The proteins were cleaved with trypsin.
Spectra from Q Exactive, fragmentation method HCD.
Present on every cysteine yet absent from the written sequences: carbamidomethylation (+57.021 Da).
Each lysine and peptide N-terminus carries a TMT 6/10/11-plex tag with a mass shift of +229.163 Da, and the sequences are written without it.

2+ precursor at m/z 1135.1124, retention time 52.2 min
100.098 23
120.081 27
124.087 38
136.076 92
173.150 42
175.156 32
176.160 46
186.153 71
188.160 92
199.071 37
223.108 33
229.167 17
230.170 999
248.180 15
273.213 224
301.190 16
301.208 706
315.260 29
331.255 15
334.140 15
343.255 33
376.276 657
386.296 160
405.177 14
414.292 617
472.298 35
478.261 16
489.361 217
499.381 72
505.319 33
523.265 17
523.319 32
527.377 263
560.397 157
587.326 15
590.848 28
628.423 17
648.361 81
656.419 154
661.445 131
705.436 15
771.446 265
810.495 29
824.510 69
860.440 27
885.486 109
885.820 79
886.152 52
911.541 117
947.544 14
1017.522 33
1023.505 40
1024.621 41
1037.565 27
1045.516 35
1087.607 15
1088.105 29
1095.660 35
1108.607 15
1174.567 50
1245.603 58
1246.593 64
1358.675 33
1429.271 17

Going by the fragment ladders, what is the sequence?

Precursor: m/z 1135.1124; charge: 2+; neutral mass: 2268.210 Da.

The y-ion series, read from the C-terminus, with a start of 19.018 (water plus a proton):
y1 376.276: +357.258 = K(+229.16)
y2 489.361: +113.085 = L/I
y3 560.397: +71.036 = A
y4 661.445: +101.048 = T
y5 824.510: +163.065 = Y
y6 911.541: +87.031 = S
y7 1024.621: +113.080 = L/I
y8 1095.660: +71.039 = A
Remaining mass between the last y ion and MH+: 1173.56 = residues left unassigned

Here is the b series, read from the N-terminus and starting from a proton (1.007):
b1 301.208: +300.201 = A with the terminal +229.16
b2 414.292: +113.084 = L/I
b3 527.377: +113.085 = L/I
b4 656.419: +129.042 = E
b5 771.446: +115.027 = D
b6 885.486: +114.040 = N
b7 1045.516: +160.030 = C(+57.02)
b8 1174.567: +129.051 = E
b9 1245.603: +71.036 = A
b10 1358.675: +113.072 = L/I

Match: ALIEDNCEALSYTAIK, calculated mass 2268.208 Da. Telling L from I takes more than these masses.

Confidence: near certain
Identified fragments: 136.076 is imm. Y | 230.170 is whole tag | 273.213 is a1 | 301.208 is b1 | 376.276 is y1 | 386.296 is a2 | 414.292 is b2 | 489.361 is y2 | 499.381 is a3 | 527.377 is b3 | 560.397 is y3 | 628.423 is a4 | 656.419 is b4 | 661.445 is y4 | 771.446 is b5 | 824.510 is y5 | 885.486 is b6 | 911.541 is y6 | 1017.522 is a7 | 1024.621 is y7 | 1045.516 is b7 | 1095.660 is y8 | 1174.567 is b8 | 1245.603 is b9 | 1358.675 is b10